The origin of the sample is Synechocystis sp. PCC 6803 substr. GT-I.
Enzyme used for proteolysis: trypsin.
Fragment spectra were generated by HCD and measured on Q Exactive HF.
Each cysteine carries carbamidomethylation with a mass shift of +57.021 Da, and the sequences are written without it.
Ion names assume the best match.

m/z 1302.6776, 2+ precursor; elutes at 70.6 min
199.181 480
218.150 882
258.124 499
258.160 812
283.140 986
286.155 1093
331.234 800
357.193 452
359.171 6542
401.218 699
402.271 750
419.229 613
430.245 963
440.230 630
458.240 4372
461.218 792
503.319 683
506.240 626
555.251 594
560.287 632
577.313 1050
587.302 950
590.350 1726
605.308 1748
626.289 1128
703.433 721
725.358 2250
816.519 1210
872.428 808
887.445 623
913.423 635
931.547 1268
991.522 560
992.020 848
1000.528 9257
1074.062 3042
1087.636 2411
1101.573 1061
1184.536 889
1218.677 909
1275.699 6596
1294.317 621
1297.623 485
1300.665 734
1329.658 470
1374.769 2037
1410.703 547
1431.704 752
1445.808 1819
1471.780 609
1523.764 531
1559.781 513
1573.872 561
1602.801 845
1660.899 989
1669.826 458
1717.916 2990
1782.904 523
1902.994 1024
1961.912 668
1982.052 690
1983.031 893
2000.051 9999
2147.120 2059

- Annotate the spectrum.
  {"y2 +AK": 218.150, "y3 +I": 331.234, "y4 +A": 402.271, "y5 +T": 503.319, "y6 +S": 590.350, "y7 +L": 703.433, "y8 +L": 816.519, "y9 +D": 931.547, "y11 +GV": 1087.636, "y12 +M": 1218.677, "y13 +G": 1275.699, "y14 +V": 1374.769, "y15 +A": 1445.808, "y16 +Q": 1573.872, "y17 +S": 1660.899, "y18 +G": 1717.916, "y20 +GQ": 1902.994, "y21 +P": 2000.051, "y21²⁺": 1000.528, "y22 +F": 2147.120, "y22²⁺": 1074.062, "b3 +TAW": 359.171, "b4 +V": 458.240, "b5 +F": 605.308, "b8 +PGQ": 887.445, "b13": 1329.658, "y21-H2O": 1982.052, "y21-NH3": 1983.031, "y21-H2O²⁺": 991.522, "y21-NH3²⁺": 992.020, "b4-H2O": 440.230, "b5-H2O": 587.302, "a4": 430.245, "a5": 577.313, "internal AW": 258.124, "internal WV-CO": 258.160, "internal PGQ": 283.140, "internal WV": 286.155, "internal AWV": 357.193, "internal VFPG": 401.218, "internal PGQGSQ": 555.251}

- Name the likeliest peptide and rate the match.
  TAWVFPGQGSQAVGMGVDLLSTAIAK (99%)

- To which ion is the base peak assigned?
  The identity of the m/z 2000.051 peak is y21: the last 21 residues (PGQGSQAVGMGVDLLSTAIAK), charge 1+.